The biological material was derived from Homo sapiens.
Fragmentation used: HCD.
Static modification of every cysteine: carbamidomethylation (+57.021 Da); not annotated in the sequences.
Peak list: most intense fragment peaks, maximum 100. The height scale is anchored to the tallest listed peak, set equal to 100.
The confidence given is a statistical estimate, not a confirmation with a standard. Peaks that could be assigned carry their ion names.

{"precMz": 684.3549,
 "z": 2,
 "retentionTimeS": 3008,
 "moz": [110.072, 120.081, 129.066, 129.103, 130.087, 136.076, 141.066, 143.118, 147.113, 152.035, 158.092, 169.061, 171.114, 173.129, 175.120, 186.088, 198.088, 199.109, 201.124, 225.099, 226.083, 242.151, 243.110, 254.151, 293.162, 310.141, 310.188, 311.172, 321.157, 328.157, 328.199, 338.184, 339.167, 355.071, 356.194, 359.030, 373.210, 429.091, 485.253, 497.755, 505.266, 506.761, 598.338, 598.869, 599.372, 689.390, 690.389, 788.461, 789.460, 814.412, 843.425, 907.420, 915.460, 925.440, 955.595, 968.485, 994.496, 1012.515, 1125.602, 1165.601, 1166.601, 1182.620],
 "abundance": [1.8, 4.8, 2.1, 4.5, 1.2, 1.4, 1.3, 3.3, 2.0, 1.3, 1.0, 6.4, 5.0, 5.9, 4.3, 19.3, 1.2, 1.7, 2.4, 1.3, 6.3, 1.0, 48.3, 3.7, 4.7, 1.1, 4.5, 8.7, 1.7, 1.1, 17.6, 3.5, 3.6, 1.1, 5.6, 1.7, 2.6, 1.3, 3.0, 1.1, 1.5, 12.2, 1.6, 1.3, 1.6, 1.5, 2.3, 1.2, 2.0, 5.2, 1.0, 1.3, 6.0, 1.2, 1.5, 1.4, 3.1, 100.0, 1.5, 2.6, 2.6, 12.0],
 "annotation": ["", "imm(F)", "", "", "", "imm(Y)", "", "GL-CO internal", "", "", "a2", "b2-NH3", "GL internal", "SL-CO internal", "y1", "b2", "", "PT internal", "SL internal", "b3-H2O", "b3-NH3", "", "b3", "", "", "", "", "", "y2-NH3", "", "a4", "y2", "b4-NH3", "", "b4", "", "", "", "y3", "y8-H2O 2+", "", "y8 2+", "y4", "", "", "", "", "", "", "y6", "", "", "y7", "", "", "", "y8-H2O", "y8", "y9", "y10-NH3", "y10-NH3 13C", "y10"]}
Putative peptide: GQGLPTESLFYR
Conf.: very strong, 99%
Close rivals: none
PTMs: none
Chemical formula: C62H94N16O19
Theoretical neutral mass: 1366.6881 Da
Mass error: +5.2 ppm
Explained intensity: 82%
Order taken from the database: G1-Q2, E7-S8